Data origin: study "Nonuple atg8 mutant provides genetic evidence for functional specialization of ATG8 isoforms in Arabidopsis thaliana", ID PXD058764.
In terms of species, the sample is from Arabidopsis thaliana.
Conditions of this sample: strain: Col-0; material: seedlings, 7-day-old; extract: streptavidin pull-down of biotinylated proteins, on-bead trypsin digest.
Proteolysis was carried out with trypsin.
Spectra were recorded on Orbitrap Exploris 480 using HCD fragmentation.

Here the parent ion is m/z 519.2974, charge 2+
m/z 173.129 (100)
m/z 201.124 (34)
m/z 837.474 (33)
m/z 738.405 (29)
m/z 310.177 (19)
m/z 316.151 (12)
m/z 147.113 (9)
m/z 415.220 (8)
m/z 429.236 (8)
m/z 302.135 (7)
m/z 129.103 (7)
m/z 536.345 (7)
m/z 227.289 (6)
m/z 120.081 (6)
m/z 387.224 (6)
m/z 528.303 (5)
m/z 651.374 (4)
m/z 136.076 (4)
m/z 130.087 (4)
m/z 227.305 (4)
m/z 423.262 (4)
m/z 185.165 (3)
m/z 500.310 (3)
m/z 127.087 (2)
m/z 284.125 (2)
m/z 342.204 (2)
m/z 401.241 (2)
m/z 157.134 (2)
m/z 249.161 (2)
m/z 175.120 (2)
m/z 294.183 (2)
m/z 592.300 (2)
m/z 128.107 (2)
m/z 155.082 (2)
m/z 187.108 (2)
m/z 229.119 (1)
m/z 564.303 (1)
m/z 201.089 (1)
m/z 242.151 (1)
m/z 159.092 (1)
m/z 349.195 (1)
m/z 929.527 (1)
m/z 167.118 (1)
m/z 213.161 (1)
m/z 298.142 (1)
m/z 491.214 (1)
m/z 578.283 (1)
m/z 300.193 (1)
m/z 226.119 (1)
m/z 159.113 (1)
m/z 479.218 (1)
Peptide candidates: {"SLVSDLIYK": 0.99}
Modified residues: none
Elemental formula: C48H80N10O15
Calculated mass: 1036.5805 Da
Error: -0.2 ppm
Neutral mass: 1036.580 Da
Marked peaks: a2 173.129 | b2 201.124 | y7 837.474 | y6 738.405 | y2 310.177 | int SDL 316.151 | y1 147.113 | int LVSD 415.220 | int SDLI 429.236 | int VSD 302.135 | y1-H2O 129.103 | y4 536.345 | b4 387.224 | y5 651.374 | Y immonium 136.076 | y1-NH3 130.087 | y3 423.262 | int LV-CO 185.165 | int VSD-H2O 284.125 | int DLI 342.204 | int VS 187.108 | int DL 229.119 | int LV 213.161 | int SDL-H2O 298.142 | b3 300.193 | int VS-CO 159.113